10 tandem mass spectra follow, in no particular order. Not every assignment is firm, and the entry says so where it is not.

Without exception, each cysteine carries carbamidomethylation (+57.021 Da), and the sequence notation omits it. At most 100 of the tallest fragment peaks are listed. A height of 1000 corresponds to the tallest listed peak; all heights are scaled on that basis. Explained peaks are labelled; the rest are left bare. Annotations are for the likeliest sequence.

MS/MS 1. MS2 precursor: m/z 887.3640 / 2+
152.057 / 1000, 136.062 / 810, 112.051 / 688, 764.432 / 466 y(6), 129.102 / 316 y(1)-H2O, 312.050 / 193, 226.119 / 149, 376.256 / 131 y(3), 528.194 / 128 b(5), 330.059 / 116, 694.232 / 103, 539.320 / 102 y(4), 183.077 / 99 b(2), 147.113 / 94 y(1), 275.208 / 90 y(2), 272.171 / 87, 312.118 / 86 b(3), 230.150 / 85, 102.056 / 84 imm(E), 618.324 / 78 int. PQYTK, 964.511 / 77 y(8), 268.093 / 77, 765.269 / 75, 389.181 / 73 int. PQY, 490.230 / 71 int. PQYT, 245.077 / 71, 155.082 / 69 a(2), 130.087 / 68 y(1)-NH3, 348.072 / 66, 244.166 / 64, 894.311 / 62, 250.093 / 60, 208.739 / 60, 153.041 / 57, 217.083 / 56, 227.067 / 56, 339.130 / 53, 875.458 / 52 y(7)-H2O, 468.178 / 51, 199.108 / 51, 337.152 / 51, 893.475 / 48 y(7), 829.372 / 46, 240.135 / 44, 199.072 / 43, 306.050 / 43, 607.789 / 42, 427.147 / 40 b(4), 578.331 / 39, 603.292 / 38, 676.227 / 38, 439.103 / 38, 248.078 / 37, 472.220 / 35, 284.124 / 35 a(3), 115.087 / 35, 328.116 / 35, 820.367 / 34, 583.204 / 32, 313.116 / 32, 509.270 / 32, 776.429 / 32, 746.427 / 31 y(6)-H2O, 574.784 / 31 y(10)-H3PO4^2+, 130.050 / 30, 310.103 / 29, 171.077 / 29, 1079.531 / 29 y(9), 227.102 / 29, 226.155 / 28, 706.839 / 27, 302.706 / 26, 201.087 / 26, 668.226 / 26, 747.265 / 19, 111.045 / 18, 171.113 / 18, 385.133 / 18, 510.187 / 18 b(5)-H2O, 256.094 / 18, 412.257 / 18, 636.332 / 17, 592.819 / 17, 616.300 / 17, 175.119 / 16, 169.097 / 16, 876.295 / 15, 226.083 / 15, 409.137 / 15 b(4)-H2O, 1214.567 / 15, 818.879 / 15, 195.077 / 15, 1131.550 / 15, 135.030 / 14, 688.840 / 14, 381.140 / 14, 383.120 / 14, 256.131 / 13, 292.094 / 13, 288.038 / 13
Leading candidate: (-17.03)-QAEDTS(+79.97)DAEPQYTKK (firm, 98%)
Precursor error: -0.4 ppm
Intensity explained: 30%
Backbone bonds with an ion: 12 of 14
From protein: Putative RNA polymerase II transcriptional coactivator (80A10.210, Q872F4)
Residues: 7-21
Organism: Neurospora crassa

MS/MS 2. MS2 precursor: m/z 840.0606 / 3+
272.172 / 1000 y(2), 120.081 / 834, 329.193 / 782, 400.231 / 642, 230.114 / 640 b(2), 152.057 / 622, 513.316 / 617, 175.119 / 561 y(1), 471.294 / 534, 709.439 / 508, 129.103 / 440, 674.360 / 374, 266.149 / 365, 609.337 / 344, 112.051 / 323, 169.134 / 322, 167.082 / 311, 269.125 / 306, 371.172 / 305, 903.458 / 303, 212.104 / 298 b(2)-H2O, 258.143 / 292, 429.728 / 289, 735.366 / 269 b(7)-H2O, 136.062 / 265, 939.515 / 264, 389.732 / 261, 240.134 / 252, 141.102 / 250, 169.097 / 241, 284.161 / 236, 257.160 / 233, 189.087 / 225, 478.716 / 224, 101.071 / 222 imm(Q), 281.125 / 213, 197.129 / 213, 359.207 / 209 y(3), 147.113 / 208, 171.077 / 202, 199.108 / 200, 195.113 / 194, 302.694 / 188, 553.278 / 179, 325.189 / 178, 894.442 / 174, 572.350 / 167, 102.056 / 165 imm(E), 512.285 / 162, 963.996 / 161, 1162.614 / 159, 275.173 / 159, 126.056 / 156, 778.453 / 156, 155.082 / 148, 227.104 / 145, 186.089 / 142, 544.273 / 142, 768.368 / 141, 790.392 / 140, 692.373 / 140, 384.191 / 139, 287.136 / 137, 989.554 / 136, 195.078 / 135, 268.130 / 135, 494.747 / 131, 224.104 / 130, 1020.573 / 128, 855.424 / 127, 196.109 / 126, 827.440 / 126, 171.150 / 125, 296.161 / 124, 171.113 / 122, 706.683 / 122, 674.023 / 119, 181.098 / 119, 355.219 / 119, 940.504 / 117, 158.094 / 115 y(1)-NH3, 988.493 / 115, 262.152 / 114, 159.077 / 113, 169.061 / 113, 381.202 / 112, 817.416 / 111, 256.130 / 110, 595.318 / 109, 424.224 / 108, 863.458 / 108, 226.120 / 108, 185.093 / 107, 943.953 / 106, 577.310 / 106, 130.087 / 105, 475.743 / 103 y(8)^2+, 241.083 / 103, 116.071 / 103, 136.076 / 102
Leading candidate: TQVPPETGDSADTTPAPT(+79.97)IVTSPR (tentative, 45%); alternatively TQVPPETGDSADTT(+79.97)PAPTIVTSPR (speculative, 20%); alternatively TQVPPETGDSADTTPAPTIVT(+79.97)SPR (speculative, 10%); alternatively TQVPPETGDSADT(+79.97)TPAPTIVTSPR (speculative, 5%)

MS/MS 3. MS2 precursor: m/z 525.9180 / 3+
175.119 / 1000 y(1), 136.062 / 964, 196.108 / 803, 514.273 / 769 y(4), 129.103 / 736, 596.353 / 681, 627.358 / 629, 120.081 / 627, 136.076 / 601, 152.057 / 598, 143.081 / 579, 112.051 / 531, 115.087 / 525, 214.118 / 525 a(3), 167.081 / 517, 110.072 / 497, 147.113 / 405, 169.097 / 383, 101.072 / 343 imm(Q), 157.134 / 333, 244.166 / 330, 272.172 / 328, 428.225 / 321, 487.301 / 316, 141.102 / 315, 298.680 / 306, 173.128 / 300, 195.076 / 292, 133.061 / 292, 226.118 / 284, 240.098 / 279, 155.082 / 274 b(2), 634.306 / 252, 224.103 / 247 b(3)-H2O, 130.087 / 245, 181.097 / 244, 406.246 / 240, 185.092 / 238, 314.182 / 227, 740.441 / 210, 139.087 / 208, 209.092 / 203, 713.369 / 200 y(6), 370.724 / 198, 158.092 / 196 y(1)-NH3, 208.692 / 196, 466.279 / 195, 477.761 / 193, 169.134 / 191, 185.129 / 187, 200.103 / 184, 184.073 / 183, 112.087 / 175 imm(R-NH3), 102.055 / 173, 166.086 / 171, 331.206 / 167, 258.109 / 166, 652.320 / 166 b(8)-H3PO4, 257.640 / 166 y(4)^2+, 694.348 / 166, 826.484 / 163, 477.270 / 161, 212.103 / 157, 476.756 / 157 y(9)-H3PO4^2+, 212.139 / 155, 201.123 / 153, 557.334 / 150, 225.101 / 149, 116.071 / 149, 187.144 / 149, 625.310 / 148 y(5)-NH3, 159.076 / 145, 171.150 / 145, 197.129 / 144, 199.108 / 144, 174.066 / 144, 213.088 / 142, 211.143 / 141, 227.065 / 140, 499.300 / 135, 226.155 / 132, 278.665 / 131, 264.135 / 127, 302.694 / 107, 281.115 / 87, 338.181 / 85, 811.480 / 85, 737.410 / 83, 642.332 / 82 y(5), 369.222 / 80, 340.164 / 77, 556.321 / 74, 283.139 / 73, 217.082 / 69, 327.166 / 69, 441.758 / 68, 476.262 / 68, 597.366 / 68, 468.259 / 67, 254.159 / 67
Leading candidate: GPSRAGGS(+79.97)IAQPQNR (fair, 65%); alternatively GPS(+79.97)RAGGSIAQPQNR (speculative, 30%)
From protein: Mitochondrial ribosomal protein subunit S4 (NCU10311, A7UXE7)
Residues: 11-25
Organism: Neurospora crassa

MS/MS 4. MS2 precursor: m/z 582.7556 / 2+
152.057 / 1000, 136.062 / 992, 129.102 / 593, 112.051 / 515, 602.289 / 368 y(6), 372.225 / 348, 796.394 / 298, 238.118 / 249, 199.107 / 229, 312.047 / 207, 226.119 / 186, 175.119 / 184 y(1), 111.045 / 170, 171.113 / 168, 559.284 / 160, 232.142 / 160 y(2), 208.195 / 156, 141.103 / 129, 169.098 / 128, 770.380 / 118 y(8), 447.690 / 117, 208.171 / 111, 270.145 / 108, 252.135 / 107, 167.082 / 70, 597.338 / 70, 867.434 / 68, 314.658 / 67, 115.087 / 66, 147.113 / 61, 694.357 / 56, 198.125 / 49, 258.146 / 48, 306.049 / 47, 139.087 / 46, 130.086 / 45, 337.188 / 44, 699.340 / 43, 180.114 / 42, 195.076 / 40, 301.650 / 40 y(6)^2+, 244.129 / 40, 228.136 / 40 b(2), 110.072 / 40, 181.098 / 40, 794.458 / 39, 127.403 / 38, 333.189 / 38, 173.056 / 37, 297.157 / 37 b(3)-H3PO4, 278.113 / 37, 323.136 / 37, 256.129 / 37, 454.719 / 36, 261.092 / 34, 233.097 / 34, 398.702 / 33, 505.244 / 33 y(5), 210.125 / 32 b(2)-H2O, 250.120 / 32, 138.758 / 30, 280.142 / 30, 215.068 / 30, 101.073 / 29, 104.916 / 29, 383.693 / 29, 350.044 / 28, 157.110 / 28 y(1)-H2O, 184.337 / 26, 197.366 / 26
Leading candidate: LNS(+79.97)PAPGTDGR (good, 85%)
Precursor error: -0.5 ppm
Intensity explained: 12%
Backbone bonds with an ion: 6 of 10
From protein: Conserved oligomeric Golgi complex subunit 4 (NCU11246, A7UW80)
Residues: 441-451
Organism: Neurospora crassa

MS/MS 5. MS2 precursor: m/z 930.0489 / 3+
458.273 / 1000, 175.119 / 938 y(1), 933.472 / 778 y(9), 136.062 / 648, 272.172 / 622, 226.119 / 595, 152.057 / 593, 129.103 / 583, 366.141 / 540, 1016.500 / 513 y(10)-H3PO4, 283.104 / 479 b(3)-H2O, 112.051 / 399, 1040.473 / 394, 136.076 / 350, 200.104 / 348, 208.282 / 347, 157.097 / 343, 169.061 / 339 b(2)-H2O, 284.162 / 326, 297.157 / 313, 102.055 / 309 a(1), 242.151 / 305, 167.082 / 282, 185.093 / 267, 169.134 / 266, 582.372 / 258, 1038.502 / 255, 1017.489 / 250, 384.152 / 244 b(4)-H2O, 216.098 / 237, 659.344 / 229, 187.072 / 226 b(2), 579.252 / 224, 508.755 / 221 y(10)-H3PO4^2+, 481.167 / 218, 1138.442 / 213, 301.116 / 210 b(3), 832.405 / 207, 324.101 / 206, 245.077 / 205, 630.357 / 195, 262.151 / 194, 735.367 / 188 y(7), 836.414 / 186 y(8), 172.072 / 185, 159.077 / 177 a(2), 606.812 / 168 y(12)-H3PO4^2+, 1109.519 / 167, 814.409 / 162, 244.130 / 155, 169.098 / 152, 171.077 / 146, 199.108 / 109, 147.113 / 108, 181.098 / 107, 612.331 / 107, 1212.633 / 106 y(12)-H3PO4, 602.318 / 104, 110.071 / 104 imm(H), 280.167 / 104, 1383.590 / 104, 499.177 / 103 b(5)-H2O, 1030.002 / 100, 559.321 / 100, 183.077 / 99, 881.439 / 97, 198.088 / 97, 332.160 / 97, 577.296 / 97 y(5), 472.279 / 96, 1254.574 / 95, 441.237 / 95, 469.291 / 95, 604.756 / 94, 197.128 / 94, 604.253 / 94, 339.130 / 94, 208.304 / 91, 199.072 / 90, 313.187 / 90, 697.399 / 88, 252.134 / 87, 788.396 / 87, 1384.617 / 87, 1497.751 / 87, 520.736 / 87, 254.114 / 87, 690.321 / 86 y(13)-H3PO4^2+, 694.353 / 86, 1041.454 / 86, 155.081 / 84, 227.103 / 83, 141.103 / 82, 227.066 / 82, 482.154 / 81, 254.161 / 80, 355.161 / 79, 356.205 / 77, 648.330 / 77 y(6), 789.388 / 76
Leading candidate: EGNTDPSSTSHPTS(+79.97)PVT(+79.97)PTSASSLDR (tentative, 45%); alternatively EGNTDPS(+79.97)STSHPTSPVT(+79.97)PTSASSLDR (speculative, 10%); alternatively EGNTDPSS(+79.97)TSHPTSPVT(+79.97)PTSASSLDR (speculative, 10%); alternatively EGNTDPSSTS(+79.97)HPTSPVT(+79.97)PTSASSLDR (speculative, 10%)

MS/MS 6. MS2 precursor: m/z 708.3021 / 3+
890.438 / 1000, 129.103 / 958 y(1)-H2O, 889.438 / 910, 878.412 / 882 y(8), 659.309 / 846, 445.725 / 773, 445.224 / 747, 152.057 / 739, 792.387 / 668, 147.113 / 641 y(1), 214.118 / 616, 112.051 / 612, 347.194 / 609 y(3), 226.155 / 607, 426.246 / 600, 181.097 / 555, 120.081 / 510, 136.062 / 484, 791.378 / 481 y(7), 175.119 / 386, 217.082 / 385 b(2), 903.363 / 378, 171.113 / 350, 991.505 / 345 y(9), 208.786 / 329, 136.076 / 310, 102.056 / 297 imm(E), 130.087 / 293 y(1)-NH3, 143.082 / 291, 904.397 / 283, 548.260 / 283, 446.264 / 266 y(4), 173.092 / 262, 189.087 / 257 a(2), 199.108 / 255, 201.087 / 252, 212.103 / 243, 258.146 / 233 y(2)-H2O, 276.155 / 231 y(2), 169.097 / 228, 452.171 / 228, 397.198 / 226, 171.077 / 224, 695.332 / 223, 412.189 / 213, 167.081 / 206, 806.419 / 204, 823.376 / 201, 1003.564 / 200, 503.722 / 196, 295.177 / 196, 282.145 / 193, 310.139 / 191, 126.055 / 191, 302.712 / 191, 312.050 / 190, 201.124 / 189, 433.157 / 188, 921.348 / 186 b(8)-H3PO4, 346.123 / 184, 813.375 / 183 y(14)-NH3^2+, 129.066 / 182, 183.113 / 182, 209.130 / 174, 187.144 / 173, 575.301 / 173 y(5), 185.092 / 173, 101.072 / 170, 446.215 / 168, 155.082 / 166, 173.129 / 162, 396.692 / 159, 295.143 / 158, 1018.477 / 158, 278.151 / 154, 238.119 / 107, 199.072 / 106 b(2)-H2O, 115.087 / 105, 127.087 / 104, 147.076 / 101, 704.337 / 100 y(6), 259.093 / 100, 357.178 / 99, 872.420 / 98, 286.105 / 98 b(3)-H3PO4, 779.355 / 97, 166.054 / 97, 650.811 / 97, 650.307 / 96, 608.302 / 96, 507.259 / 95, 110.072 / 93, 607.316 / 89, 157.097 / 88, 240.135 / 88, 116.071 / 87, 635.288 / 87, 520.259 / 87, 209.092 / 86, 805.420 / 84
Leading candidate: TDS(+79.97)PRNS(+79.97)TILSSEEVAEK (fair, 65%); alternatively TDS(+79.97)PRNST(+79.97)ILSSEEVAEK (speculative, 30%); alternatively TDSPRNS(+79.97)T(+79.97)ILSSEEVAEK (speculative, 5%)
From protein: Serine/threonine-protein phosphatase (pzl-1, V5IQF0)
Residues: 52-69
Organism: Neurospora crassa

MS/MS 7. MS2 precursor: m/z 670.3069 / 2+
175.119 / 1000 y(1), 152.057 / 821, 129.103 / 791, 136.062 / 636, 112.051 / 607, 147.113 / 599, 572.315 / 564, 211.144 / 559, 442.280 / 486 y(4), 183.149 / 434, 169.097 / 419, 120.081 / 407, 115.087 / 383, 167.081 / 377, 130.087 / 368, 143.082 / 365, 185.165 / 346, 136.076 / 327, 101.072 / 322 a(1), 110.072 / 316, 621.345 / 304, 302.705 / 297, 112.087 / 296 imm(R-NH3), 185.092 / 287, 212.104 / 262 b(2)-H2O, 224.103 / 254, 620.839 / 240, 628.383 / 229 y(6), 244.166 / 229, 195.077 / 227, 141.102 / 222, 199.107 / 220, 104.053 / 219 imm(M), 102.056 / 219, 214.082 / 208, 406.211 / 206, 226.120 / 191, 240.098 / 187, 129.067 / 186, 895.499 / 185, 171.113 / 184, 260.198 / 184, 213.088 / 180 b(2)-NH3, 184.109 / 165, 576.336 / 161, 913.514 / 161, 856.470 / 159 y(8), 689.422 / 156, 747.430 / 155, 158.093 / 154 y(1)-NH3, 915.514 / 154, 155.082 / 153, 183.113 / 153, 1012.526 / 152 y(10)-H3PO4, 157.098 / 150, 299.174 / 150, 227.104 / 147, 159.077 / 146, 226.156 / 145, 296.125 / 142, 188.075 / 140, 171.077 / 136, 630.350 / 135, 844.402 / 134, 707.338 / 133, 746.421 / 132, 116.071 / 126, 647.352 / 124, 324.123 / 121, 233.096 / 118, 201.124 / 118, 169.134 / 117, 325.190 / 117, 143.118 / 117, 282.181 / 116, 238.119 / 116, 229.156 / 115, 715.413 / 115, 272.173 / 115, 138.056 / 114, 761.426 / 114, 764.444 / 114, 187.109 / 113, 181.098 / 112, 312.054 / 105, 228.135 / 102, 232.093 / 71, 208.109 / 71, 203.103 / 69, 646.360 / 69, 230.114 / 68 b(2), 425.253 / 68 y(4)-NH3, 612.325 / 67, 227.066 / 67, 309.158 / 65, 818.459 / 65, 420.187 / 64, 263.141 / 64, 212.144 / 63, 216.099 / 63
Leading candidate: QTSS(+79.97)PMSVPGLR (fair, 75%); alternatively QTS(+79.97)SPMSVPGLR (speculative, 15%)
From protein: Acr1 (acon-3, Q7SB37)
Residues: 631-642
Organism: Neurospora crassa

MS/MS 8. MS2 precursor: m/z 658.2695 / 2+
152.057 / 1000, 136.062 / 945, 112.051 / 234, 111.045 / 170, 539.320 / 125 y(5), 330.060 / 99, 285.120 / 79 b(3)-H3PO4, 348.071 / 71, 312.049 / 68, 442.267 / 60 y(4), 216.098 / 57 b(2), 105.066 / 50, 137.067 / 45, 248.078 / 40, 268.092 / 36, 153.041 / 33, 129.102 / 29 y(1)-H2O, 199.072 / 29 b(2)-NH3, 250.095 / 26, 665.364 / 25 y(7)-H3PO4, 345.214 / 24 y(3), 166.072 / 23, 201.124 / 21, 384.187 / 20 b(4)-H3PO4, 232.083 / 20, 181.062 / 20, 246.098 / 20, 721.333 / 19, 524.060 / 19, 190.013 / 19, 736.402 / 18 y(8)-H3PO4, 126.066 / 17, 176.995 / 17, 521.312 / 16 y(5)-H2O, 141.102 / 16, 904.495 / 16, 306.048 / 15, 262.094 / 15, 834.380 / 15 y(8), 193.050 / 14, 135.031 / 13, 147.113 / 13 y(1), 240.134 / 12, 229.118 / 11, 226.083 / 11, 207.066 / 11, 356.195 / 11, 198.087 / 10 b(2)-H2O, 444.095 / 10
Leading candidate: SQS(+79.97)VAGS(+79.97)PPPTK (good, 90%)
Precursor error: -1.0 ppm
Intensity explained: 14%
Backbone bonds with an ion: 6 of 11
From protein: DNA-directed RNA polymerase subunit (NCU07166, Q1K5X0)
Residues: 2-13
Organism: Neurospora crassa

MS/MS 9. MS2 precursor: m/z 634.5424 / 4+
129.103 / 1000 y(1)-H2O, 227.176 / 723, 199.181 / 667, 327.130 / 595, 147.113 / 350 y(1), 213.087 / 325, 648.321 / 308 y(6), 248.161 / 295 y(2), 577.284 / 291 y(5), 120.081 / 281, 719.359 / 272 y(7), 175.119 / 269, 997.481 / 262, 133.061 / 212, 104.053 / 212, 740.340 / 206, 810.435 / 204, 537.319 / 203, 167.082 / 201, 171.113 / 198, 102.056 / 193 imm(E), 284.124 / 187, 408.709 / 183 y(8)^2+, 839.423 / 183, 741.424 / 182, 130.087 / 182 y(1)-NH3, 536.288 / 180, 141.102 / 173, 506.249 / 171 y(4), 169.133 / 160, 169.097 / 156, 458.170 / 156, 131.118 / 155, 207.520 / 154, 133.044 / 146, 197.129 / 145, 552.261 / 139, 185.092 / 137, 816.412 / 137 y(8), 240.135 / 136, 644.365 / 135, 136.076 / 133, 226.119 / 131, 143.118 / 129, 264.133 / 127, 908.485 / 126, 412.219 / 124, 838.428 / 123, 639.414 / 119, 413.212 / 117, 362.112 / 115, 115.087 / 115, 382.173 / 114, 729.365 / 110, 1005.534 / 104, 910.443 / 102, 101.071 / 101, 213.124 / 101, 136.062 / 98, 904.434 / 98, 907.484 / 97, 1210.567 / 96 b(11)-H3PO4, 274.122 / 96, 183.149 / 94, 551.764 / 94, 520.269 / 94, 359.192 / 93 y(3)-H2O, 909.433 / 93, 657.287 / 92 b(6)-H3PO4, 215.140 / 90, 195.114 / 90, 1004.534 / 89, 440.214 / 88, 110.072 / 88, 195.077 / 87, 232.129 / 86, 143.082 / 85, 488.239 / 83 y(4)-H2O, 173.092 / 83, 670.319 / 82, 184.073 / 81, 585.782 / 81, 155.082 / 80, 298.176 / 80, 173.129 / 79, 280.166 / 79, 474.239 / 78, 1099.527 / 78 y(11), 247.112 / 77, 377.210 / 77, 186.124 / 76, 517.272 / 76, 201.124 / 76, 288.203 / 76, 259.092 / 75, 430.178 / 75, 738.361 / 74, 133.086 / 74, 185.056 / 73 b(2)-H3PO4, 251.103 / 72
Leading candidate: S(+79.97)DTENKPVEEVKPDAPAAAEETK (fair, 70%); alternatively SDT(+79.97)ENKPVEEVKPDAPAAAEETK (speculative, 25%)
From protein: Ran-specific GTPase-activating protein 1 (NCU00443, U9W553)
Residues: 2-24
Organism: Neurospora crassa

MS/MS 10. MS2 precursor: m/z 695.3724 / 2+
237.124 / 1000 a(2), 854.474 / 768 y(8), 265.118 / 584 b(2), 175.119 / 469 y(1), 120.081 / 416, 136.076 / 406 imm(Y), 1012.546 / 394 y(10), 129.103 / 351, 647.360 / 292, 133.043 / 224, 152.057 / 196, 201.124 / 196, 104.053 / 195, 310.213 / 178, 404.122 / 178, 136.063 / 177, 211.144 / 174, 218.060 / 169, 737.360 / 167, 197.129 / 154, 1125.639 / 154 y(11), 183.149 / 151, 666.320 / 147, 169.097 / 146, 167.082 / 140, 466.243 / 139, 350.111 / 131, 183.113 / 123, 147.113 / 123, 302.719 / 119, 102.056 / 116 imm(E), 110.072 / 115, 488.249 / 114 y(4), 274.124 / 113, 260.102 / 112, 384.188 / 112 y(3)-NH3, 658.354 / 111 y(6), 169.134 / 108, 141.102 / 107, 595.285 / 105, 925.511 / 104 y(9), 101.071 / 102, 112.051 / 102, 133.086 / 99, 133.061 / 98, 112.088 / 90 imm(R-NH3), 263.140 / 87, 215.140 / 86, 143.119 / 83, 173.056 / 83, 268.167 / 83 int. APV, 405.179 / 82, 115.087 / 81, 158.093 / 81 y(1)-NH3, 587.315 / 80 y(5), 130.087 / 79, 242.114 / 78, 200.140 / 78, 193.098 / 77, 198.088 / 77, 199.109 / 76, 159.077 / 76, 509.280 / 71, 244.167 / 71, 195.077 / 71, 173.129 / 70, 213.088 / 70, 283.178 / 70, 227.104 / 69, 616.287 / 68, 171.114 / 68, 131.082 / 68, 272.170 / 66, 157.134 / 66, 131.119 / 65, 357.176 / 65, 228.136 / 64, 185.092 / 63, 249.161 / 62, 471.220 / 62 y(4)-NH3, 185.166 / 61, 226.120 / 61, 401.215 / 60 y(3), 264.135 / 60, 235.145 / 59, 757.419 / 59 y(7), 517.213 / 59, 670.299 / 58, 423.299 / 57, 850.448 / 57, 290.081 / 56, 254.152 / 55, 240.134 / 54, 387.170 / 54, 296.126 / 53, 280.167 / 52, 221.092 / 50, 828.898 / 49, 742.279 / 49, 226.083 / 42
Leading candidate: TYISAPVAVSPER (firm, 99%)
Precursor error: +0.2 ppm
Intensity explained: 36%
Backbone bonds with an ion: 10 of 12
From protein: Eukaryotic translation initiation factor 3 subunit F (1A9.200, Q9P748)
Residues: 163-175
Organism: Neurospora crassa

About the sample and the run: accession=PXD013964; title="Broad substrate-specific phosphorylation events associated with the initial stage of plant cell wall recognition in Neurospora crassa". The sample analysed here came from Neurospora crassa. Enzyme: trypsin. Instrument for these spectra: Q Exactive.